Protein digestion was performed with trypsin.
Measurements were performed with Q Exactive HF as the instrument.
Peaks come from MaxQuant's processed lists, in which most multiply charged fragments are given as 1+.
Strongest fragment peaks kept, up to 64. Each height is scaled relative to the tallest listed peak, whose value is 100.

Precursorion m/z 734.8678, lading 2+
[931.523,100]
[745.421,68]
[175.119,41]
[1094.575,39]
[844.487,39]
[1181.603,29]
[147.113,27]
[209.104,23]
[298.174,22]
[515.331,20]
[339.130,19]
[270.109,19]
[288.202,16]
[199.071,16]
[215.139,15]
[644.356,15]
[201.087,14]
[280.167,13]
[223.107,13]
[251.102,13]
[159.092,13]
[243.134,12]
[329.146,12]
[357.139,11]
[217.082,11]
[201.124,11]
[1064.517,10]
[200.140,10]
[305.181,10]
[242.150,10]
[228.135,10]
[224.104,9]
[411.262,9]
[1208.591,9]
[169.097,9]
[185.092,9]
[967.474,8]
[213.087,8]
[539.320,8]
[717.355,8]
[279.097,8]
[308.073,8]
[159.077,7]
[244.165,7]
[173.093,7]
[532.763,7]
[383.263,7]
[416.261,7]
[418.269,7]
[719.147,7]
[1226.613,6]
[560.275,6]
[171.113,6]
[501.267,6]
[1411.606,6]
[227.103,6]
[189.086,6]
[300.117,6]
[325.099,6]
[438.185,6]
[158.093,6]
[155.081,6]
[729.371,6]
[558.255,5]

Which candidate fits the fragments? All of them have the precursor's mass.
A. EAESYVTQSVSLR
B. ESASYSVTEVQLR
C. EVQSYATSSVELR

B; ESASYSVTEVQLR.

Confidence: 0.99
Identified fragments:
* 931.52 = y8
* 745.42 = y6
* 175.12 = y1
* 1094.58 = y9
* 844.49 = y7
* 1181.60 = y10
* 515.33 = y4
* 270.11 = b3-H2O
* 288.20 = y2
* 199.07 = b2-H2O
* 223.11 = internal SY-CO
* 251.10 = internal SY
* 357.14 = b4-H2O
* 217.08 = b2
* 201.12 = internal VT
* 200.14 = internal VQ-CO
* 242.15 = internal QL
* 228.14 = internal VQ
* 159.08 = internal SA
* 416.26 = y3
* 189.09 = a2
* 158.09 = y1-NH3